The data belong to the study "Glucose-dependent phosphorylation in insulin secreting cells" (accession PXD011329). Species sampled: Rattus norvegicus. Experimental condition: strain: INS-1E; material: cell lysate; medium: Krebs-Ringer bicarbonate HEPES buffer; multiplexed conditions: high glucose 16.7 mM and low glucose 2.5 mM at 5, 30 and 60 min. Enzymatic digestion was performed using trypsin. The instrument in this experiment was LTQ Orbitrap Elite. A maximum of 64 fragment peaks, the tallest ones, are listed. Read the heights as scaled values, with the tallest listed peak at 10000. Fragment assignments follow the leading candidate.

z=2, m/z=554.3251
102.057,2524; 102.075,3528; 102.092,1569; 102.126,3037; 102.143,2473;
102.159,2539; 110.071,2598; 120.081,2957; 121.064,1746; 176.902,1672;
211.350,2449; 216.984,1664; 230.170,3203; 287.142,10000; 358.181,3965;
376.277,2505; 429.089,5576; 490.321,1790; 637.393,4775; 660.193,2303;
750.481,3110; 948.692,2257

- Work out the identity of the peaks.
  y1 +K[+229.1629] = 376.277, y2 +N = 490.321, y3 +F = 637.393, y4 +L = 750.481, b2 +[+42.0106]-MI = 287.142, b3 +A = 358.181, imm F = 120.081, cleaved tag = 230.170

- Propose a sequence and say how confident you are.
  [+42.0106]-MIALFNK[+229.1629] (prob. 0.99)

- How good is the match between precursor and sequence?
  m/z calculated: 554.3253. Resulting error: -0.4 ppm.

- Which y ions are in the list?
  y1, y2, y3 and y4.